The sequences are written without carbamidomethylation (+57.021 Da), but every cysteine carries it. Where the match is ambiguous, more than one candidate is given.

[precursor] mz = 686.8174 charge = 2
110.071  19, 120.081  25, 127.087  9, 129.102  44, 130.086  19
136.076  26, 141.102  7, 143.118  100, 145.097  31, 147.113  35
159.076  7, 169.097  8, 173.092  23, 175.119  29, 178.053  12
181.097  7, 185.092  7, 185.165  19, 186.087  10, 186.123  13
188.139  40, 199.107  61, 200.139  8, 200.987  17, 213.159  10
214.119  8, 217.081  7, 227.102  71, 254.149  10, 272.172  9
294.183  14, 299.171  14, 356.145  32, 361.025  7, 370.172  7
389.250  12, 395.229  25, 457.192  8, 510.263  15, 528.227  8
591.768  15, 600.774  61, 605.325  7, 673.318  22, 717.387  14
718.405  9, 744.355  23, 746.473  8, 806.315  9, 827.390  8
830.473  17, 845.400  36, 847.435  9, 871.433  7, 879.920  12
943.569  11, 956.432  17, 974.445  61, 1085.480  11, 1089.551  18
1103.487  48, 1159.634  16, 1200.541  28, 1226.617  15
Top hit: ATPEETAYDTFK - near certain
Molecular formula: C61H89N13O23 | Theoretical neutral mass: 1371.6194 Da | Matched intensity: 58% | Backbone bonds with an ion: 9 of 11 | Measured neutral mass: 1371.620 Da
Ion assignments:
m/z 227.10: internal PE
m/z 199.11: internal TP
m/z 974.45: y8
m/z 600.77: y10 2+
m/z 1103.49: y9
m/z 129.10: y1-H2O
m/z 845.40: y7
m/z 147.11: y1
m/z 356.15: internal PEE
m/z 145.10: a2
m/z 1200.54: y10
m/z 136.08: immonium Y
m/z 120.08: immonium F
m/z 395.23: y3
m/z 744.36: y6
m/z 173.09: b2
m/z 673.32: y5
m/z 130.09: y1-NH3
m/z 956.43: y8-H2O
m/z 591.77: y10-H2O 2+
m/z 294.18: y2
m/z 1085.48: y9-H2O
m/z 827.39: y7-H2O
m/z 457.19: internal TPEE
m/z 528.23: b5
m/z 217.08: internal DT
m/z 181.10: internal TP-H2O

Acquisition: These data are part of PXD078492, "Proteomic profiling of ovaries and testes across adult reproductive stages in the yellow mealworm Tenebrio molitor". Sample: Tenebrio molitor. Experimental condition: material: ovary; time: 1 days post-eclosion. Cleavage enzyme: trypsin. The peptide ions were fragmented by HCD; the mass spectrometer was Q Exactive HF.